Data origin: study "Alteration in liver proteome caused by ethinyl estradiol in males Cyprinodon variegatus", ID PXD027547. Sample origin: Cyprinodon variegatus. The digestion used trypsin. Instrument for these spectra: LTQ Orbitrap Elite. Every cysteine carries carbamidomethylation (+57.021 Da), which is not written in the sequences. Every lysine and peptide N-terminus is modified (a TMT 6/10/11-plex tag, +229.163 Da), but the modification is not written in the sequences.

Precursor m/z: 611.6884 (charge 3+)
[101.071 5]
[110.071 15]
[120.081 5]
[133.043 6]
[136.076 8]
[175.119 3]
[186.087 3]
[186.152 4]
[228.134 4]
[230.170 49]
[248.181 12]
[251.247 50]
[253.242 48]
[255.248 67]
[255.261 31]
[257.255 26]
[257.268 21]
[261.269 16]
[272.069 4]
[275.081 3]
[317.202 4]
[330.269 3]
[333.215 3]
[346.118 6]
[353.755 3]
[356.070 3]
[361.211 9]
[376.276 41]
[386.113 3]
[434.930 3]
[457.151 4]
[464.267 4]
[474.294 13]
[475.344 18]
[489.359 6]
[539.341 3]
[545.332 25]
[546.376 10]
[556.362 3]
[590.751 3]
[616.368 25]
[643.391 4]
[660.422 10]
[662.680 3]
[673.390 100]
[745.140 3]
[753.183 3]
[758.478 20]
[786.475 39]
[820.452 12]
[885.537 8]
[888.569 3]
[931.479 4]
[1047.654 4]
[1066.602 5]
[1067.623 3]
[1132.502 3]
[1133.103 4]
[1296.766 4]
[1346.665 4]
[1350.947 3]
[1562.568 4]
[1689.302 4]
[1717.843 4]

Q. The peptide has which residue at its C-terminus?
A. It is lysine (K).

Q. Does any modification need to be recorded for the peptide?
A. No.

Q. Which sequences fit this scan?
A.
1) MLAAGIVQCNAVK - 99%

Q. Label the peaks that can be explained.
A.
m/z 101.07: immonium Q
m/z 133.04: immonium C(cam)
m/z 230.17: tag ion
m/z 333.22: a(1)
m/z 346.12: internal-CNA
m/z 361.21: b(1)
m/z 376.28: y(1)
m/z 474.29: b(2)
m/z 475.34: y(2)
m/z 545.33: b(3)
m/z 546.38: y(3)
m/z 616.37: b(4)
m/z 643.39: y(4)-NH3
m/z 660.42: y(4)
m/z 673.39: b(5)
m/z 758.48: a(6)
m/z 786.48: b(6)
m/z 820.45: y(5)
m/z 885.54: b(7)
m/z 931.48: y(6)-NH3

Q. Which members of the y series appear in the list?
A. y1, y2, y3, y4 and y5.

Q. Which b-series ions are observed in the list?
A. b1, b2, b3, b4, b5, b6 and b7.